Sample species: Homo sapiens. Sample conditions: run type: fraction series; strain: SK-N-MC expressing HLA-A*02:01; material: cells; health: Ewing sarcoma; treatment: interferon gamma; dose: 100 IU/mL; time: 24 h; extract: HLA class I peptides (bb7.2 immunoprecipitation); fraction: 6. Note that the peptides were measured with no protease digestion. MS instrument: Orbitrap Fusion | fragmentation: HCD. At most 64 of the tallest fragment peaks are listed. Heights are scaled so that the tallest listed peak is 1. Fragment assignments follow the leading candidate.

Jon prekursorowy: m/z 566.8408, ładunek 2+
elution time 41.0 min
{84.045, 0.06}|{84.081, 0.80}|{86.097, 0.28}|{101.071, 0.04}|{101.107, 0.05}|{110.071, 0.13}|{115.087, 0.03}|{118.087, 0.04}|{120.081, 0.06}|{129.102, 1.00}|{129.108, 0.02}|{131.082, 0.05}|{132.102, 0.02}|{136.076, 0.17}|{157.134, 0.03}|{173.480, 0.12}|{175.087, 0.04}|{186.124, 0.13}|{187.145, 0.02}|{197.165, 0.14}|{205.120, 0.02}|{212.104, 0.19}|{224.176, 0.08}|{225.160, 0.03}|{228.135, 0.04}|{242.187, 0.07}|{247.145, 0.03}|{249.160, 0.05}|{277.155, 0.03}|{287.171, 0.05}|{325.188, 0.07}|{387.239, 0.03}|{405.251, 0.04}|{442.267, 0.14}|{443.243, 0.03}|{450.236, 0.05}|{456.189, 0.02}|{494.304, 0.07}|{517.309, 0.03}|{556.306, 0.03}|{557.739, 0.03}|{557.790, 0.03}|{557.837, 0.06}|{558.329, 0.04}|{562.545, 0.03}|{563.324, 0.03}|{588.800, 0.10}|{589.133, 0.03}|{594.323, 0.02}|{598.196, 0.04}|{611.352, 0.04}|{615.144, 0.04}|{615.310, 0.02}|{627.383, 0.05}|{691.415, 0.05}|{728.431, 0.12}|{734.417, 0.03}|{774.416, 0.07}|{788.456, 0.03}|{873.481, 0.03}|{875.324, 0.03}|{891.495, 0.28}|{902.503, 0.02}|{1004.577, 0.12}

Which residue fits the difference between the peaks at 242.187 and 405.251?
Peak-to-peak difference 163.064; matches tyrosine (Y), residue mass 163.063.

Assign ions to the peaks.
m/z 118.087: y1
m/z 442.267: y4
m/z 627.383: y6
m/z 728.431: y7
m/z 891.495: y8
m/z 1004.577: y9
m/z 242.187: b2
m/z 405.251: b3
m/z 563.324: b5
m/z 691.415: b6
m/z 902.503: b8
m/z 873.481: y8-H2O
m/z 224.176: b2-H2O
m/z 225.160: b2-NH3
m/z 387.239: b3-H2O
m/z 443.243: b8-NH3²⁺
m/z 101.107: a1
m/z 557.837: p-H2O²⁺
m/z 558.329: p-NH3²⁺
m/z 287.171: internal-TGK
m/z 325.188: internal-PNL
m/z 450.236: internal-YTGK
m/z 84.081: immonium K-NH3
m/z 86.097: immonium L/I
m/z 136.076: immonium Y

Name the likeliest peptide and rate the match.
KLYTGKPNLV (0.99)

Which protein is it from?
Ergosterol biosynthetic protein 28 homolog (ERG28, Q9UKR5), residues 36 to 45.

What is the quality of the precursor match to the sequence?
The deviation from the calculated m/z of 566.8399 is +1.6 ppm.

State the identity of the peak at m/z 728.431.
The ion at m/z 728.431 is y7, corresponding to the last 7 residues (TGKPNLV), charge 1+.